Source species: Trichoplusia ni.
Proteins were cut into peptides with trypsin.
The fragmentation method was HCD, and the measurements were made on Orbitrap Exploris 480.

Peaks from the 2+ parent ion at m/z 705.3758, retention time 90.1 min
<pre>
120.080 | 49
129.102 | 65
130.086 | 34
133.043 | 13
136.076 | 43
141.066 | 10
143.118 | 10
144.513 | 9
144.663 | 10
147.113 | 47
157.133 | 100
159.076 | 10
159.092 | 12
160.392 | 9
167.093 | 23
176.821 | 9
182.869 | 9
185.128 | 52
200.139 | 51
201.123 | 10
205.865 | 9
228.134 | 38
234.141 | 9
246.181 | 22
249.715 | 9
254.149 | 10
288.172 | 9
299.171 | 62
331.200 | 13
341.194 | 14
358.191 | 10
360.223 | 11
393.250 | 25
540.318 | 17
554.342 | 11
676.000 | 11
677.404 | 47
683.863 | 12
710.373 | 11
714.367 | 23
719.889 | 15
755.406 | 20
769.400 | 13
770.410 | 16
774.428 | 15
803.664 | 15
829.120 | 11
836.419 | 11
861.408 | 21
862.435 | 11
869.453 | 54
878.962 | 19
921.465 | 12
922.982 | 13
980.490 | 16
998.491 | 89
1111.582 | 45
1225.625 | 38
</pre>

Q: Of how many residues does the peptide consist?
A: It has 12 residues.

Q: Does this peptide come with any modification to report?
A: None.

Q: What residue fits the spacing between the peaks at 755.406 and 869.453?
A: The match is asparagine (N): gap 114.047, residue mass 114.043.

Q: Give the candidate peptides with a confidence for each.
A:
1. ALNLENTNFFVK - confident

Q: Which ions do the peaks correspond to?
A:
- 157.133: a2
- 998.491: y8
- 129.102: y1-H2O
- 299.171: b3
- 869.453: y7
- 185.128: b2
- 200.139: int LN-CO
- 120.080: imm. F
- 147.113: y1
- 1111.582: y9
- 1225.625: y10
- 228.134: int LN
- 130.086: y1-NH3
- 393.250: y3
- 246.181: y2
- 755.406: y6
- 540.318: y4
- 980.490: y8-H2O

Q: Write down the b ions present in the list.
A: b2 and b3.